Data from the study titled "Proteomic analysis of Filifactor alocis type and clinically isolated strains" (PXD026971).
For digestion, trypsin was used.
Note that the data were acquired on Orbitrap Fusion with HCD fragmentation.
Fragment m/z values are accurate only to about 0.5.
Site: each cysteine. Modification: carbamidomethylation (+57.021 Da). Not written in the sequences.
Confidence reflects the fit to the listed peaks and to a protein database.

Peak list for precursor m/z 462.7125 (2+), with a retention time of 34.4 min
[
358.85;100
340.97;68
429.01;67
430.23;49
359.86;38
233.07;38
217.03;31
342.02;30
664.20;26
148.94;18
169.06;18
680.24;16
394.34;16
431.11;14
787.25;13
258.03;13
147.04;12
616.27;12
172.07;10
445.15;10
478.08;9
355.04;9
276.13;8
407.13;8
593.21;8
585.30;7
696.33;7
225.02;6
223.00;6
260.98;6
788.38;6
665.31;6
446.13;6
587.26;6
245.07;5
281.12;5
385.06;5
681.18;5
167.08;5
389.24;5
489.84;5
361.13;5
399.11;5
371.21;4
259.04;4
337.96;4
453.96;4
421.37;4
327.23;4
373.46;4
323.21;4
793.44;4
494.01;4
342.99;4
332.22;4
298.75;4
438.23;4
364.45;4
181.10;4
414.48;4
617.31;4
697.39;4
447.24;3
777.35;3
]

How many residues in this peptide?
8 amino acid residues.

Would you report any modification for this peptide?
Affirmative: oxidation on M1.

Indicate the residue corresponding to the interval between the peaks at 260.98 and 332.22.
Gap 71.24: alanine (A), residue mass 71.04.

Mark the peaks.
mz,ion
147.04,y1+
276.13,y2+
407.13,y3+
478.08,y4+
593.21,y5+
664.20,y6+
777.35,y7+
260.98,b2+
332.22,b3+
258.03,y2-H2O+
233.07,a2+
665.31,y6+ 13C

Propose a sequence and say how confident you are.
M(ox)IADAMEK, firm

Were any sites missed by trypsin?
No missed cleavages.

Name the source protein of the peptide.
Chaperonin GroEL (groEL, D6GT67), residues 159 to 166.